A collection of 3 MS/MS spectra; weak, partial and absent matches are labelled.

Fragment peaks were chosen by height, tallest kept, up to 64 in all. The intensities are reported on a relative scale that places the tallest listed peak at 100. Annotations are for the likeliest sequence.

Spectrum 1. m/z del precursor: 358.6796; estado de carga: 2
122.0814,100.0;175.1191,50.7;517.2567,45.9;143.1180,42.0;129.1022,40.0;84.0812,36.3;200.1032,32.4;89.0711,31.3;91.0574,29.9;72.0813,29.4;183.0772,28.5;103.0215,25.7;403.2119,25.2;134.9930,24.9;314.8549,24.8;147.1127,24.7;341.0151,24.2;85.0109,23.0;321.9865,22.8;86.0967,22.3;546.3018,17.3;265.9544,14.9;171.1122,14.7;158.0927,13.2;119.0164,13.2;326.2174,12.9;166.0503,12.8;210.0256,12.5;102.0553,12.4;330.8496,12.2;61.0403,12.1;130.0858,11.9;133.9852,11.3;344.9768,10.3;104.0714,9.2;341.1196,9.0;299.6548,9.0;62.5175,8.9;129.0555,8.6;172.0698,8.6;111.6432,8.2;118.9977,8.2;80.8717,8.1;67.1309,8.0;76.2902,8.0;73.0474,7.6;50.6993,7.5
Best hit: no confident match

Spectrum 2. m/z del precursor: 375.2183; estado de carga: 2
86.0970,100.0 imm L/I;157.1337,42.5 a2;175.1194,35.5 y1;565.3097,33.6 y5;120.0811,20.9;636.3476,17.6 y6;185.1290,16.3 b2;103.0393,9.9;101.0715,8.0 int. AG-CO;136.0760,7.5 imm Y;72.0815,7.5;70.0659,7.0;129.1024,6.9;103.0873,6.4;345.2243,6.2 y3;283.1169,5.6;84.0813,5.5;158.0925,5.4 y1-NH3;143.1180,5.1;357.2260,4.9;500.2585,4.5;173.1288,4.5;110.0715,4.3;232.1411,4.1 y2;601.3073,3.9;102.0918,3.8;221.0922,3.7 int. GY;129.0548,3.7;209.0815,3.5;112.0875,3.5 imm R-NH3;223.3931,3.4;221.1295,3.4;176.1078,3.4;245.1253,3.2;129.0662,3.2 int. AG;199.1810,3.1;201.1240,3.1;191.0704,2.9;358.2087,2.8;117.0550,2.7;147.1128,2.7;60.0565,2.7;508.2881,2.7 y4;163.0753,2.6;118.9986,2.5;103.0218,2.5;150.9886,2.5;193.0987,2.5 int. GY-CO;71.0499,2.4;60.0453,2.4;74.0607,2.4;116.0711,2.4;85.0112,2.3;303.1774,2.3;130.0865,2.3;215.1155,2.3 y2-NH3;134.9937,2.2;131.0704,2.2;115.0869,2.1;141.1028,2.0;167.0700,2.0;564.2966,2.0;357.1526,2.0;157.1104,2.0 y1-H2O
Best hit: LAGYIGR
Probability: 0.95

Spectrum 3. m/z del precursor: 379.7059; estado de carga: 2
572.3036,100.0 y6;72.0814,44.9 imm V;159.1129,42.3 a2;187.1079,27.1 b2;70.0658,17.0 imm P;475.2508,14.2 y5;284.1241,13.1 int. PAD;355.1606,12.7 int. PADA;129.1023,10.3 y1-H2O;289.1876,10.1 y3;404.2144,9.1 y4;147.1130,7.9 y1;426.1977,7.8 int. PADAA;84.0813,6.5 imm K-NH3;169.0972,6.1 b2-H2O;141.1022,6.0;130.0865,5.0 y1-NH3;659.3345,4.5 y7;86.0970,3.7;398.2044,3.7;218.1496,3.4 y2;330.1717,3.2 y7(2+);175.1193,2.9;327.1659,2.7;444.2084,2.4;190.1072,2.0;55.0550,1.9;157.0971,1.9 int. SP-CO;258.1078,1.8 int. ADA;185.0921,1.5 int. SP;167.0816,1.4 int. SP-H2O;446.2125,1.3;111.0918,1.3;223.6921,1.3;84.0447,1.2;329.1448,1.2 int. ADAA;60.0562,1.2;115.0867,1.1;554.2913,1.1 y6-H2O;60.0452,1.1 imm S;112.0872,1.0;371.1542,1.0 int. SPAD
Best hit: VSPADAAK
Probability: 0.98

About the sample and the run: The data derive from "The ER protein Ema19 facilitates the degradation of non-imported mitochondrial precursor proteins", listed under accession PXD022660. Species listed for the study: Chlamydomonas reinhardtii and Saccharomyces cerevisiae. Conditions of this sample: material: cell lysate; medium: full medium with 2% glucose; extract: GFP-Trap co-immunoprecipitation, on-bead tryptic digest. Cleaved with trypsin. The instrument in this experiment was Q Exactive HF. Multiply charged fragments may be listed at their singly charged m/z, since the data were charge-deconvoluted.